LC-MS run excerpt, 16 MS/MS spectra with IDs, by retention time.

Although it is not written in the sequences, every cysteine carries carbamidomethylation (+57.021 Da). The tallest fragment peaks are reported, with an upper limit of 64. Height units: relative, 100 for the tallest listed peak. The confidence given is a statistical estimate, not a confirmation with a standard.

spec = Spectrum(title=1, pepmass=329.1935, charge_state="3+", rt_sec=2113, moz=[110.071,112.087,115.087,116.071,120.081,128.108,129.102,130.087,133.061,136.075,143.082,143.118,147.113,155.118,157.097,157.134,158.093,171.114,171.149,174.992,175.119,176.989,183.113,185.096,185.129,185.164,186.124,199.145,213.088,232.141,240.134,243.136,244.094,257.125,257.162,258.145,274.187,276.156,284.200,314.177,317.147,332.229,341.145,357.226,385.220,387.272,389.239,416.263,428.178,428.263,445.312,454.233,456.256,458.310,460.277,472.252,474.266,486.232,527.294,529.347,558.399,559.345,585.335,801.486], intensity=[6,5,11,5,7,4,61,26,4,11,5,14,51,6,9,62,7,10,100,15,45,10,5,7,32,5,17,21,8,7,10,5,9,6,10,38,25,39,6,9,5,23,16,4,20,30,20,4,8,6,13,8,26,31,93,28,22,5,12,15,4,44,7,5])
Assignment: SPDQLIGKK
Match probability: 0.90
PTMs: none
Backbone bonds with an ion: 5 of 8
Assignments:
- y1-18, 129.102
- y1-17, 130.087
- y1, 147.113
- a2, 157.097
- b2, 185.096
- y3, 332.229
- b4, 428.178
- y4, 445.312
- y5, 558.399
- y7, 801.486

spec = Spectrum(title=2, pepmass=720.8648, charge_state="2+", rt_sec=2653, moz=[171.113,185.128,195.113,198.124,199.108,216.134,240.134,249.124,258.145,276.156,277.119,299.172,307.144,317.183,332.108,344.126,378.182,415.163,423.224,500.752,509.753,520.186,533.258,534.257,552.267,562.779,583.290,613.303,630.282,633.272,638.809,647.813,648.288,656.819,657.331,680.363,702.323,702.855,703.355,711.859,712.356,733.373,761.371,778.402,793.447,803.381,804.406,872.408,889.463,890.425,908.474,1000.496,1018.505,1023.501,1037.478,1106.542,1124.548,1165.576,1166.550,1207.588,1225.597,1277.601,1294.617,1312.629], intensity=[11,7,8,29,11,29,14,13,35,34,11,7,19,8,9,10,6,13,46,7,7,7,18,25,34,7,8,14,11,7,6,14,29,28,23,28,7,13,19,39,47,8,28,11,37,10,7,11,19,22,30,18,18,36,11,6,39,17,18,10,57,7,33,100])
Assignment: KSTTDDLKEFEK
Match probability: 0.99
PTMs: none
Backbone bonds with an ion: 11 of 11
Assignments:
- b2-18, 198.124
- b2-17, 199.108
- b2, 216.134
- int EF-28, 249.124
- y2-18, 258.145
- y2, 276.156
- int EF, 277.119
- b3-18, 299.172
- b3, 317.183
- int TDD, 332.108
- y3, 423.224
- b9-18^2+, 500.752
- b9^2+, 509.753
- b5, 533.258
- y4-18, 534.257
- y4, 552.267
- y9^2+, 562.779
- b10^2+, 583.290
- y10^2+, 613.303
- b11-18^2+, 638.809
- b11^2+, 647.813
- b6, 648.288
- y11^2+, 656.819
- y5, 680.363
- p-18^2+, 711.859
- p-17^2+, 712.356
- a7, 733.373
- b7, 761.371
- y6, 793.447
- b8, 889.463
- y7, 908.474
- b9-18, 1000.496
- b9, 1018.505
- y8, 1023.501
- y9-18, 1106.542
- y9, 1124.548
- b10, 1165.576
- y10-18, 1207.588
- y10, 1225.597
- b11-17, 1277.601
- b11, 1294.617
- y11, 1312.629

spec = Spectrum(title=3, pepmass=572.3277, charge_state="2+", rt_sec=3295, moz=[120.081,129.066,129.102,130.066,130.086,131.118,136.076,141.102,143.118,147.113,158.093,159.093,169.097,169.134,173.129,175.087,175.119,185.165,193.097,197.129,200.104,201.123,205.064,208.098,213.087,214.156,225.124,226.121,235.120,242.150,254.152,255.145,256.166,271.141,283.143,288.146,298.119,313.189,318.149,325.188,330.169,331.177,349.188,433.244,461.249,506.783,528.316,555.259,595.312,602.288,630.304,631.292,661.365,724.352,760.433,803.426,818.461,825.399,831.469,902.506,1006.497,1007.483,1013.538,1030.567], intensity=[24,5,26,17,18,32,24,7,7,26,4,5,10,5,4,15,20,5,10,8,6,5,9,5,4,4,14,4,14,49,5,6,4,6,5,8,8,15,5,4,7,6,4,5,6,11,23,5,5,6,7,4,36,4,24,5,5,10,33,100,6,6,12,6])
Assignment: IQAAVSLQASR
Match probability: 0.99
PTMs: none
Backbone bonds with an ion: 7 of 10
Assignments:
- y1-17, 158.093
- int SL-28, 173.129
- y1, 175.119
- int QA, 200.104
- int SL, 201.123
- a2, 214.156
- b2-17, 225.124
- b2, 242.150
- int QAA, 271.141
- b3, 313.189
- y4, 461.249
- y10-18^2+, 506.783
- y6, 661.365
- y7, 760.433
- y8, 831.469
- y9, 902.506
- y10-17, 1013.538
- y10, 1030.567

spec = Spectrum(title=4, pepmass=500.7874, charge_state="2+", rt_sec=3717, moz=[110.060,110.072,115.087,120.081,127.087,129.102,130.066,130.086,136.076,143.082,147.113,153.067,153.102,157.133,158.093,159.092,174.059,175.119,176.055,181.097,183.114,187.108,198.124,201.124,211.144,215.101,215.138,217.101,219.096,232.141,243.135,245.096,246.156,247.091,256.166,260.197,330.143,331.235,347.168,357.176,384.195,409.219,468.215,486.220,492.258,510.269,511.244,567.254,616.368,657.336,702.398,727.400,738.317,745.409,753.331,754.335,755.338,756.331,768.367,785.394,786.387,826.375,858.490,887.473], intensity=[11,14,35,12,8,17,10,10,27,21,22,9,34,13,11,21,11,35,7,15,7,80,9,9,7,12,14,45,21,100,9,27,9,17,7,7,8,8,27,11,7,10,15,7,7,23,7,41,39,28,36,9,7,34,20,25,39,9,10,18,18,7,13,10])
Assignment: AALEGVEAIK
Match probability: 0.99
PTMs: none
Backbone bonds with an ion: 6 of 9
Assignments:
- a2, 115.087
- y1-18, 129.102
- y1-17, 130.086
- b2, 143.082
- y1, 147.113
- b3, 256.166
- y2, 260.197
- y3, 331.235
- y6, 616.368
- y7-18, 727.400
- y7, 745.409
- y8, 858.490

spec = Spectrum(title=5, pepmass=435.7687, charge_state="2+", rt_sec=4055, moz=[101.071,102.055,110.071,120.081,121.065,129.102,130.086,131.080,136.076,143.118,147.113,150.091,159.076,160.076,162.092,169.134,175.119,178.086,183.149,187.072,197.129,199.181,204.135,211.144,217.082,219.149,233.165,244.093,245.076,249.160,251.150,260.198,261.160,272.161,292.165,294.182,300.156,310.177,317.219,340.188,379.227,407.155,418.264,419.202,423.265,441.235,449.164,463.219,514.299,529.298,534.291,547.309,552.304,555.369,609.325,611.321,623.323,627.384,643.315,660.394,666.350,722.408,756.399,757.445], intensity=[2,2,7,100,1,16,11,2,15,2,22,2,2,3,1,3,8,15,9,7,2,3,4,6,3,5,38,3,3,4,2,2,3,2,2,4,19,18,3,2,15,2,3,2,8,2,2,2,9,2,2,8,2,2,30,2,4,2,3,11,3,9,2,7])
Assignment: LPLETLGK
Match probability: 0.99
PTMs: none
Backbone bonds with an ion: 7 of 7
Assignments:
- immonium E, 102.055
- y1-18, 129.102
- y1-17, 130.086
- y1, 147.113
- a2, 183.149
- y2, 204.135
- b2, 211.144
- int TLG, 272.161
- y3, 317.219
- int PLE, 340.188
- y7^2+, 379.227
- y4, 418.264
- int PLET, 441.235
- y5-18, 529.298
- y5, 547.309
- y6, 660.394
- y7, 757.445

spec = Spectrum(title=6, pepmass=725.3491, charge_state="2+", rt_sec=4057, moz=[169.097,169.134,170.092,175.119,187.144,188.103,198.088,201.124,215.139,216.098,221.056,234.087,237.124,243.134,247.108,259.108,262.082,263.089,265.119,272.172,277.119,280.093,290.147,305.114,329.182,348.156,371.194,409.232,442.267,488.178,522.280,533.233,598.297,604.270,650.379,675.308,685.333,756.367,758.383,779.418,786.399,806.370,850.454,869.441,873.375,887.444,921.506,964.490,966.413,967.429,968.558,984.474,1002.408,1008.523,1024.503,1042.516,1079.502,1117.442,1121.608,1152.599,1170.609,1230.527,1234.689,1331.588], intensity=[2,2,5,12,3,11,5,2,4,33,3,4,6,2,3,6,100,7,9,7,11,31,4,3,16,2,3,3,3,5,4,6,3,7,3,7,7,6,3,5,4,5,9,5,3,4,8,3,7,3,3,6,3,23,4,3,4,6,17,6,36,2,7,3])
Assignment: LEQLCCITEGAR
Match probability: 0.90
PTMs: only the fixed ones
Backbone bonds with an ion: 5 of 11
Assignments:
- y1, 175.119
- a2, 215.139
- b2, 243.134
- b3, 371.194
- y10^2+, 604.270
- y7, 806.370
- y8, 966.413
- y9, 1079.502

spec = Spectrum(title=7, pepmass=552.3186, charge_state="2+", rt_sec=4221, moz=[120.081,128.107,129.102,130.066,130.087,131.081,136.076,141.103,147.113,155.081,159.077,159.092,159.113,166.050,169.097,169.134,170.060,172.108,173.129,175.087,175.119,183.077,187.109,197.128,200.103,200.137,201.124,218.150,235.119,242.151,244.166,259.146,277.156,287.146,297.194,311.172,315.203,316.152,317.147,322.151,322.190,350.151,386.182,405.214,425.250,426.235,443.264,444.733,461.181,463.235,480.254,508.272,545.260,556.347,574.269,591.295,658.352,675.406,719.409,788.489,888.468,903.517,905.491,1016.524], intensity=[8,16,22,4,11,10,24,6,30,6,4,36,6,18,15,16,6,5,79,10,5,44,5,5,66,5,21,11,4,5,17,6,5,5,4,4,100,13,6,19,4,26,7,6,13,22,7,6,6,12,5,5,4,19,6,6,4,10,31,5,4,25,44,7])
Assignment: TVDISTQLVK
Match probability: 0.90
PTMs: none
Backbone bonds with an ion: 4 of 9
Assignments:
- y1-18, 129.102
- y1-17, 130.087
- y1, 147.113
- a2, 173.129
- b2, 201.124
- b3, 316.152
- int STQ, 317.147
- y6, 675.406
- y7, 788.489
- y8, 903.517
Likely co-fragmented peptide: AQWYLQPAK (2+), giving b2 200.103, y2 218.150, y3 315.203, b3 386.182, y4 443.264, y5 556.347, y6 719.409, y7 905.491

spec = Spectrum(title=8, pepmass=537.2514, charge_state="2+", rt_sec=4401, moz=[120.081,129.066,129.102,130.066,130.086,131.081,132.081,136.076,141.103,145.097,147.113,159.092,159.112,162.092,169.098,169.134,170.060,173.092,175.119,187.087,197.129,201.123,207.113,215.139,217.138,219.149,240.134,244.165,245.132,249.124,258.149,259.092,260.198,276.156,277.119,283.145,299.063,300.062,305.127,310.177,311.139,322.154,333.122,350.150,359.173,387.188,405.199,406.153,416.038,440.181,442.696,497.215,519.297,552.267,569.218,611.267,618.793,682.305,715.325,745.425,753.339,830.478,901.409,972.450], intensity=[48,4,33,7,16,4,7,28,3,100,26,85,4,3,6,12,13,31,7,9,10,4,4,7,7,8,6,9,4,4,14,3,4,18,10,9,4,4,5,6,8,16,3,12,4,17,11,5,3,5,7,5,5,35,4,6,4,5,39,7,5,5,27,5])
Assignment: TAWYFEEK
Match probability: 0.99
PTMs: none
Backbone bonds with an ion: 7 of 7
Assignments:
- immonium F, 120.081
- y1-18, 129.102
- y1-17, 130.086
- immonium Y, 136.076
- a2, 145.097
- y1, 147.113
- immonium W, 159.092
- b2, 173.092
- int FE-28, 249.124
- int EE, 259.092
- y2, 276.156
- int FE, 277.119
- int YF-28, 283.145
- int YF, 311.139
- int WY-28, 322.154
- int WY, 350.150
- b3, 359.173
- y3-18, 387.188
- y3, 405.199
- int YFE, 440.181
- y6-17^2+, 442.696
- y4, 552.267
- y5, 715.325
- y6, 901.409
- y7, 972.450

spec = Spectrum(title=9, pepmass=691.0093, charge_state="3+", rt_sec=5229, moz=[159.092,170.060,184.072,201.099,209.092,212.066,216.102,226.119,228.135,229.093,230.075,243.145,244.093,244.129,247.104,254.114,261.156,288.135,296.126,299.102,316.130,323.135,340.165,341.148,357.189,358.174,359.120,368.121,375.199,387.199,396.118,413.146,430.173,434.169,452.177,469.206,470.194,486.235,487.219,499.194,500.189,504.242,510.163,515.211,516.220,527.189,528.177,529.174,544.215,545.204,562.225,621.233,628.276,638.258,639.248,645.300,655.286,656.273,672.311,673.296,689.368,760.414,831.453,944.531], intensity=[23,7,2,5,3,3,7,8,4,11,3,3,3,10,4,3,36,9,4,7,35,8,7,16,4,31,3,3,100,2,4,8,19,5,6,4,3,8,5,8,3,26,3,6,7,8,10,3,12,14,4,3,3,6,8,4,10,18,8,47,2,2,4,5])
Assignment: VQDDPDSADALLAAHTLYR
Match probability: 0.90
PTMs: none
Backbone bonds with an ion: 5 of 18
Assignments:
- b2, 228.135
- y5, 689.368
- y6, 760.414
- y7, 831.453
- y8, 944.531

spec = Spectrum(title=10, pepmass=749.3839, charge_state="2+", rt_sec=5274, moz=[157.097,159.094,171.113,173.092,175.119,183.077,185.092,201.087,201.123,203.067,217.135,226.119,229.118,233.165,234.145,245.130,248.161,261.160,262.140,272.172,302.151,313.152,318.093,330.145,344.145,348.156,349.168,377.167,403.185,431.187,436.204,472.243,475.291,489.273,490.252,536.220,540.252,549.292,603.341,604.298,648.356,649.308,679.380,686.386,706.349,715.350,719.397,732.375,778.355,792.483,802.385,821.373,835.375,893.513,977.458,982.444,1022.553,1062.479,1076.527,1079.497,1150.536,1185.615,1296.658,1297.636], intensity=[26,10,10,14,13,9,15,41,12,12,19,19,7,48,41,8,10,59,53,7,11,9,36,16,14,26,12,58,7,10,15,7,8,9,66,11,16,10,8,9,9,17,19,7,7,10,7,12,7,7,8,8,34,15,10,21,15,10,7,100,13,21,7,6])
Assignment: SPQYETLGFNLTK
Match probability: 0.90
PTMs: none
Backbone bonds with an ion: 7 of 12
Assignments:
- a2, 157.097
- b2, 185.092
- y2, 248.161
- b3, 313.152
- y4, 475.291
- y6, 679.380
- y8, 893.513
- y9, 1022.553
- y10, 1185.615
- y11-17, 1296.658
Likely co-fragmented peptide: EAFAPFGEISNCR (2+), giving y1 175.119, b2 201.087, b3 348.156, y5 649.308, y6 778.355, y7 835.375, y8 982.444, y9 1079.497, y10 1150.536

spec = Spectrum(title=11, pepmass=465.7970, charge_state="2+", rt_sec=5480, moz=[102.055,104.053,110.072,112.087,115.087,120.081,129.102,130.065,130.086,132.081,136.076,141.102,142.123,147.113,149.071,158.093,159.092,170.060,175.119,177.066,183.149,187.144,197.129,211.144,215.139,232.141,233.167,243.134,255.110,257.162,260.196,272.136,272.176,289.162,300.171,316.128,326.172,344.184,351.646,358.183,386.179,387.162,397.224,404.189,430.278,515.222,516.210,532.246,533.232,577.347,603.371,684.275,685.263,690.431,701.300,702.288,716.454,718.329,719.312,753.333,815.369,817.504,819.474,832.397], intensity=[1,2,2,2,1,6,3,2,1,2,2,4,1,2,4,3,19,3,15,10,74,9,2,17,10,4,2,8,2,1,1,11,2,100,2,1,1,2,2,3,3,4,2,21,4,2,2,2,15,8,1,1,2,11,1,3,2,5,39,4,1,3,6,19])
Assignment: ITLETLIK
Match probability: 0.90
PTMs: none
Backbone bonds with an ion: 5 of 7
Assignments:
- immonium E, 102.055
- y1-18, 129.102
- y1-17, 130.086
- y1, 147.113
- a2, 187.144
- b2-18, 197.129
- b2, 215.139
- y2, 260.196
- y5, 603.371
- y6, 716.454
- y7, 817.504
Likely co-fragmented peptide: IEIFGVVR (2+), giving y1 175.119, b2 243.134, y4 430.278, y5 577.347, y6 690.431, y7 819.474

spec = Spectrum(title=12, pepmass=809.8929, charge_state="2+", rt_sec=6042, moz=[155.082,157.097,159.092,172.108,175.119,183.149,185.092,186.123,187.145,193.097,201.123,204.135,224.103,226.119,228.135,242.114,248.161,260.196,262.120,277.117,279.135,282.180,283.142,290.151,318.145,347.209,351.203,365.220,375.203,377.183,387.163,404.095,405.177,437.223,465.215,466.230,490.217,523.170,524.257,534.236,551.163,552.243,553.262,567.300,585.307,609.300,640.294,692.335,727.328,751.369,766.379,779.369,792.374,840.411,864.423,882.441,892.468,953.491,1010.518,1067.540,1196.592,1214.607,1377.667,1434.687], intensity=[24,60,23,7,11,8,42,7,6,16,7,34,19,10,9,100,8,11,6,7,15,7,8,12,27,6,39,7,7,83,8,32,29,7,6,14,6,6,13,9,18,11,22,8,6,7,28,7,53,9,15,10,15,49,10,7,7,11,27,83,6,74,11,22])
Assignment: SPGYFGGILSSSDFGK
Match probability: 0.99
PTMs: none
Backbone bonds with an ion: 14 of 15
Assignments:
- int PG, 155.082
- a2, 157.097
- b2, 185.092
- y2-18, 186.123
- int LS, 201.123
- y2, 204.135
- b3-18, 224.103
- int GGI, 228.135
- b3, 242.114
- int FGG, 262.120
- int PGY, 318.145
- y3, 351.203
- int FGGI, 375.203
- a4, 377.183
- b4-18, 387.163
- b4, 405.177
- int PGYF, 465.215
- y4, 466.230
- b5-18, 534.236
- b5, 552.243
- y5, 553.262
- y6, 640.294
- y7, 727.328
- y15^2+, 766.379
- b8, 779.369
- y8, 840.411
- y9, 953.491
- y10, 1010.518
- y11, 1067.540
- y12-18, 1196.592
- y12, 1214.607
- y13, 1377.667
- y14, 1434.687

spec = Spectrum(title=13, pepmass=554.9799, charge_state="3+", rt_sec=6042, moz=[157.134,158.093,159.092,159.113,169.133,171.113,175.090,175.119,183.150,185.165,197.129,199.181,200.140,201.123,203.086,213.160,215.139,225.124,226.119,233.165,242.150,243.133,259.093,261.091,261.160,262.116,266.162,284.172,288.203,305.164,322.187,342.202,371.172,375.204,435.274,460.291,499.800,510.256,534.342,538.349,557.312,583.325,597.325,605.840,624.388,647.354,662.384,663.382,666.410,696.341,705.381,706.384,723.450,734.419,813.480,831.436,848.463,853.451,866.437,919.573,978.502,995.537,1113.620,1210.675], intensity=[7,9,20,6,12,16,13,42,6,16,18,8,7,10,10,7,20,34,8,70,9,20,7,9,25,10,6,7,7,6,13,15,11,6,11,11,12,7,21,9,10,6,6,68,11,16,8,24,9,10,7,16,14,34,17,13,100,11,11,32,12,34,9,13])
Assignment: LGLAMEEPVVNILHK
Match probability: 0.90
PTMs: none
Backbone bonds with an ion: 5 of 14
Assignments:
- b2, 171.113
- y2-18, 266.162
- y2, 284.172
- y8^2+, 460.291
- y5, 624.388
- y6, 723.450
- y8, 919.573
Likely co-fragmented peptide: IFNAEVLFR (2+), giving y1 175.119, b2 261.160, y2 322.187, b3 375.204, y3 435.274, y4 534.342, y5 663.382, y6 734.419, y7 848.463, y8 995.537

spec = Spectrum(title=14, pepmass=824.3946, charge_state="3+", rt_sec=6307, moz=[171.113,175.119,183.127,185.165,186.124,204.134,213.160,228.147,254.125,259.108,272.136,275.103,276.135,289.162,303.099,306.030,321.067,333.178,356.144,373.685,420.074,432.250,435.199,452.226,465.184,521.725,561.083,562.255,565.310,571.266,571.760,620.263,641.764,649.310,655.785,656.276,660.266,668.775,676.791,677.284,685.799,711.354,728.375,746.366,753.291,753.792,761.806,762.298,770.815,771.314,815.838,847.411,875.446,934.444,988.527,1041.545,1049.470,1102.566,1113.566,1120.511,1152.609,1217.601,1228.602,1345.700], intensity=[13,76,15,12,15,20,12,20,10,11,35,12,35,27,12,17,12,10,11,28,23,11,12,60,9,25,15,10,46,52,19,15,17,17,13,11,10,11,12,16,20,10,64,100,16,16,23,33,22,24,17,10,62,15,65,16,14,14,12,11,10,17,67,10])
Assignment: VAVDWVTGNVYFADSTPGASCVR
Match probability: 0.90
PTMs: only the fixed ones
Backbone bonds with an ion: 9 of 22
Assignments:
- b2, 171.113
- y1, 175.119
- y7^2+, 373.685
- y6, 649.310
- y7, 746.366
- y8, 847.411
- y9, 934.444
- b10, 1041.545
- y10, 1049.470
- y11, 1120.511

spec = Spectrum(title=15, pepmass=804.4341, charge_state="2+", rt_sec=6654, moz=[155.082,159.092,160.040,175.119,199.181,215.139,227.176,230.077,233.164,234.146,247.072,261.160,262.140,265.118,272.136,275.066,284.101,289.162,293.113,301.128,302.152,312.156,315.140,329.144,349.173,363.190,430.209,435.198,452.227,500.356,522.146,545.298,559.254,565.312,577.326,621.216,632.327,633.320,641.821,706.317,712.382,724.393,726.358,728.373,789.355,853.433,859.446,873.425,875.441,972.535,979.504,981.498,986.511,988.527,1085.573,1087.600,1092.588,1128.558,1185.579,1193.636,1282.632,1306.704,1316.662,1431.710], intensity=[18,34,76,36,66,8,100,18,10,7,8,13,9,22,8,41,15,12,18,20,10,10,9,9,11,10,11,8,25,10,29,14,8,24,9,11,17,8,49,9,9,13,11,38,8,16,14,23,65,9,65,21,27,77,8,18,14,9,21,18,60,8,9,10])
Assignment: LLVPGFQEFTLTDK
Match probability: 0.90
PTMs: none
Backbone bonds with an ion: 10 of 13
Assignments:
- a2, 199.181
- b2, 227.176
- y2, 262.140
- int PGF, 302.152
- y3, 363.190
- int PGFQ, 430.209
- int PGFQE, 559.254
- y5, 577.326
- y11^2+, 641.821
- int PGFQEF, 706.317
- y6, 724.393
- y7, 853.433
- y8, 981.498
- y9, 1128.558
- y10, 1185.579
- y11, 1282.632

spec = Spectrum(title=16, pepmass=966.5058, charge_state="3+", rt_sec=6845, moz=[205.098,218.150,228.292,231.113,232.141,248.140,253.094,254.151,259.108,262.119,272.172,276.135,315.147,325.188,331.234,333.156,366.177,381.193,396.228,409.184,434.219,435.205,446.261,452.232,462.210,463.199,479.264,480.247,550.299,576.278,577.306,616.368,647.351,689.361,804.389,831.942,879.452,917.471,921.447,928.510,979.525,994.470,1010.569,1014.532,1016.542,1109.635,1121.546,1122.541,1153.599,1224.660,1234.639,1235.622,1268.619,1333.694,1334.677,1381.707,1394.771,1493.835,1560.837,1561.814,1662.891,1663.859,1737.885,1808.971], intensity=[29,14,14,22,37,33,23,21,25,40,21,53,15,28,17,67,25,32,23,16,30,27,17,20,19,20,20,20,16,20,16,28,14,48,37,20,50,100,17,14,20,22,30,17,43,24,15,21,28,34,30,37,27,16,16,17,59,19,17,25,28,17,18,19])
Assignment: QFGFPVGAATLADEVGIDVGSHIAVDLAK
Match probability: 0.99
PTMs: none
Backbone bonds with an ion: 12 of 28
Assignments:
- y2, 218.150
- a2, 248.140
- int PVG, 254.151
- b2-17, 259.108
- b2, 276.135
- b3-18, 315.147
- int PVGA, 325.188
- y3, 331.234
- b3, 333.156
- y4, 446.261
- b4-18, 462.210
- b4-17, 463.199
- y6, 616.368
- y10, 1010.569
- y11, 1109.635
- y12, 1224.660
- y14, 1394.771
- y15, 1493.835
- y17, 1737.885

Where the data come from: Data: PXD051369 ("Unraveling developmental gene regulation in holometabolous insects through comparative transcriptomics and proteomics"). The sample was obtained from Bombyx mori. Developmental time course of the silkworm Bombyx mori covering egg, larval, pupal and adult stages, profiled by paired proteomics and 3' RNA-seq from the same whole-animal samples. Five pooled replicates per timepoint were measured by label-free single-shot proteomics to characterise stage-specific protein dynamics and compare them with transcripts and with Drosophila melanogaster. Sample conditions: material: whole animal; time: egg, freshly laid (white); stage: egg. Proteins were cut into peptides with trypsin. Instrument and fragmentation method: Orbitrap Exploris 480, HCD.